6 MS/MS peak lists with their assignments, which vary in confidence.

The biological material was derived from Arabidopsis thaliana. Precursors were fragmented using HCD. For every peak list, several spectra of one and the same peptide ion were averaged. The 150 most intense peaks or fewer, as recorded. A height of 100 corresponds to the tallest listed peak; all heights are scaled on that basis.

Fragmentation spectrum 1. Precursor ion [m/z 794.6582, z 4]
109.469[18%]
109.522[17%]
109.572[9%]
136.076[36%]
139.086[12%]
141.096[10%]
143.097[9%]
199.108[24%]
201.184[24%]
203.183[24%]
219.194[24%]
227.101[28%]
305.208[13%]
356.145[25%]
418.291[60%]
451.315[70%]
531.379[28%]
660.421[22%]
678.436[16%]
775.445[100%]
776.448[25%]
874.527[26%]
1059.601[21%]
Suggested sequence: (itraq8)-LLEDVANVDC(cam)SYNMTPEELNIK(itraq8)
Probability: 90%
Calculated monoisotopic mass: 3174.6038 Da | Protein match: D-3-phosphoglycerate dehydrogenase 1, chloroplastic (PGDH1, O49485)
Assigned peaks:
136.076: imm Y
199.108: int. TP
227.101: int. PE
305.208: whole tag
356.145: int. PEE
418.291: b1
451.315: y1
531.379: b2
660.421: b3
678.436: y3
775.445: b4
776.448: b4 M+1
874.527: b5
1059.601: b7

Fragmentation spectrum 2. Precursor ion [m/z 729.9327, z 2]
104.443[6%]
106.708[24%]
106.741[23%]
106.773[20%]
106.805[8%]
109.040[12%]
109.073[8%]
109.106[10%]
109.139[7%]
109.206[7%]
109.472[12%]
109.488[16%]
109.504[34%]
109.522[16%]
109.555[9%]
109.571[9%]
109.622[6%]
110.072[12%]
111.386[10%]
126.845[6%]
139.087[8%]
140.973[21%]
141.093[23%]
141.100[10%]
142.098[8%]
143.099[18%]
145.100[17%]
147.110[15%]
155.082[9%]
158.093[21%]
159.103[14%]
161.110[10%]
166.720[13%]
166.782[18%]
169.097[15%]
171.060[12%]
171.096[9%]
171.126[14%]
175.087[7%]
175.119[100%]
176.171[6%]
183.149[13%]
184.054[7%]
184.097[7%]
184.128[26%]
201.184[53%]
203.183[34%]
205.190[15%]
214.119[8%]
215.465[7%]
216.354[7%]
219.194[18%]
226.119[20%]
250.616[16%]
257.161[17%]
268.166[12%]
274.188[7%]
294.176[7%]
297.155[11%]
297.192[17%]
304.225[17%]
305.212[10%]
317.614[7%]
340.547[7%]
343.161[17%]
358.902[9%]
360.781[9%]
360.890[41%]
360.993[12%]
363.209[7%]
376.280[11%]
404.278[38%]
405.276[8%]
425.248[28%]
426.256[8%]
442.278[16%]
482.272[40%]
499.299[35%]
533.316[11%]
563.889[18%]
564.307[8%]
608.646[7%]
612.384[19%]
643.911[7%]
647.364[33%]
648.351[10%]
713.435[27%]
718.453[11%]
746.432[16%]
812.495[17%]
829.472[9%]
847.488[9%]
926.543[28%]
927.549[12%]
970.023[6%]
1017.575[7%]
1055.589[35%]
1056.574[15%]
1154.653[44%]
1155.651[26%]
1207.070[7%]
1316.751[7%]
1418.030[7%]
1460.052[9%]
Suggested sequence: (itraq8)-VENVTLGPAVR
Probability: 99%
Calculated monoisotopic mass: 1457.8509 Da | Protein match: Small ribosomal subunit protein uS11x (RPS14C, P42036)
Assigned peaks:
158.093: y1-NH3
175.119: y1
226.119: int. GPA
257.161: y2-NH3
268.166: int. LGP
274.188: y2
305.212: whole tag
343.161: int. ENV
376.280: a1
404.278: b1
405.276: b1 M+1
425.248: y4-NH3
426.256: y4-NH3 M+1
442.278: y4
482.272: y5-NH3
499.299: y5
533.316: b2
612.384: y6
647.364: b3
713.435: y7
746.432: b4
812.495: y8
829.472: b5-H2O
847.488: b5
926.543: y9
927.549: y9 M+1
1017.575: b7
1055.589: y10
1056.574: y10 M+1

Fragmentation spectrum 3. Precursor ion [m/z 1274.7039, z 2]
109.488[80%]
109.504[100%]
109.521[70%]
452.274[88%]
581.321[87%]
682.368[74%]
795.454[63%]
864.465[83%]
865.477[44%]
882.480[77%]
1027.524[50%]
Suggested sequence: (itraq8)-FETLSYLPDLSDVELAK(itraq8)
Probability: 90%
Calculated monoisotopic mass: 2547.3933 Da
Assigned peaks:
452.274: b1
581.321: b2
682.368: b3
795.454: b4
864.465: b5-H2O
865.477: b5-H2O M+1
882.480: b5
1027.524: b6-H2O

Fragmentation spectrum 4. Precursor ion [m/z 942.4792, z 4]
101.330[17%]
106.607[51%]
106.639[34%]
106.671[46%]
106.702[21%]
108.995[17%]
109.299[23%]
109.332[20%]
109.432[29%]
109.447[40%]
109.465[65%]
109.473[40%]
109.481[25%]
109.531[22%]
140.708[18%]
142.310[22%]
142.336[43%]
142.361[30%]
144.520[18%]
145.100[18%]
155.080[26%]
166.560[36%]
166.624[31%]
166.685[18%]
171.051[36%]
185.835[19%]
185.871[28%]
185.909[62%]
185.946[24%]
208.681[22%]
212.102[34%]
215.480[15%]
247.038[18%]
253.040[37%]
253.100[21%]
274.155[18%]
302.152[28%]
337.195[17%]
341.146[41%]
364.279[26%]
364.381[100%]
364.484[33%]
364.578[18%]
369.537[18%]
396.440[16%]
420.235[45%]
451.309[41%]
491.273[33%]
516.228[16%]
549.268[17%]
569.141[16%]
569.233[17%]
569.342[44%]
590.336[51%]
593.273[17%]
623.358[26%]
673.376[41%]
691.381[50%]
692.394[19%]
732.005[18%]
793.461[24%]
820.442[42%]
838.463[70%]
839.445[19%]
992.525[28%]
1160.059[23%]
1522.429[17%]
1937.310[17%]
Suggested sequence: (itraq8)-DAVTFPGFVDTVYLDAPNELQFDN(deam)GLGDK(itraq8)
Probability: 65%
Alternative assignments: (itraq8)-DAVTFPGFVDTVYLDAPN(deam)ELQFDNGLGDK(itraq8) - 15%; (itraq8)-DAVTFPGFVDTVYLDAPNELQ(deam)FDNGLGDK(itraq8) - 10%
The doubt is over which residue is modified.
Assigned peaks, taking the likeliest candidate:
341.146: int. PNE
420.235: b1
451.309: y1
491.273: b2
590.336: b3
623.358: y3
673.376: b4-H2O
691.381: b4
692.394: b4 M+1
793.461: y5
820.442: b5-H2O
838.463: b5
992.525: b7

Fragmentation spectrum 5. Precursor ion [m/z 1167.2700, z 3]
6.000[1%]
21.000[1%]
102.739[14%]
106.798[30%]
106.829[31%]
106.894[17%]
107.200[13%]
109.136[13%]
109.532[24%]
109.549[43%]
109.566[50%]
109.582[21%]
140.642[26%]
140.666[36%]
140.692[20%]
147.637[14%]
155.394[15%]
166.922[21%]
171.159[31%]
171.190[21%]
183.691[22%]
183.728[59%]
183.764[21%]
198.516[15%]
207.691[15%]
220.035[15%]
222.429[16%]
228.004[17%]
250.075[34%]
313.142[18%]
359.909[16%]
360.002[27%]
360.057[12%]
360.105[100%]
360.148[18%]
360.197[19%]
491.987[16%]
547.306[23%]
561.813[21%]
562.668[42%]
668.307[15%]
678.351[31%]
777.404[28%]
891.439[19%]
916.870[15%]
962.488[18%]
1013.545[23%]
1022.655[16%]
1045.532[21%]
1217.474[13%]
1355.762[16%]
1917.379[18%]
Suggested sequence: (itraq8)-NQMVNATLMNIADNPTNVQLPGMYNK(itraq8)
Probability: 60%
Assigned peaks:
547.306: b2
678.351: b3
777.404: b4
891.439: b5
962.488: b6
1013.545: y6
1045.532: b7-H2O

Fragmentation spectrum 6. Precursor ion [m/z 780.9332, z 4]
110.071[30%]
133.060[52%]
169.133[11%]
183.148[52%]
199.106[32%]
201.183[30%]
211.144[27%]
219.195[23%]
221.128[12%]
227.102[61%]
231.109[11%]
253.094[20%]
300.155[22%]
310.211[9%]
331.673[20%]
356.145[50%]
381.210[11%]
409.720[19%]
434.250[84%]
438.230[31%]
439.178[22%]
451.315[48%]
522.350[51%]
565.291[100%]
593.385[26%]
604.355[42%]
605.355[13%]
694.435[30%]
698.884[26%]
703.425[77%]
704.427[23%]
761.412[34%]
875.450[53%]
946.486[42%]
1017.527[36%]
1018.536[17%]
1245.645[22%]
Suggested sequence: (itraq8)-EMPVGGAALDLVGVPLPEETFTAAK(itraq8)
Probability: 90%
Calculated monoisotopic mass: 3119.7038 Da | Protein match: 3-isopropylmalate dehydrogenase 1, chloroplastic (IMDH1, Q9FMT1)
Assigned peaks:
183.148: int. PL-CO
199.106: int. PE-CO
211.144: int. PL
227.102: int. PE
300.155: int. ALD
310.211: int. VPL
356.145: int. PEE
434.250: b1
451.315: y1
522.350: y2
565.291: b2
593.385: y3
694.435: y4
761.412: b4
875.450: b6
946.486: b7
1017.527: b8
1018.536: b8 M+1
1245.645: b10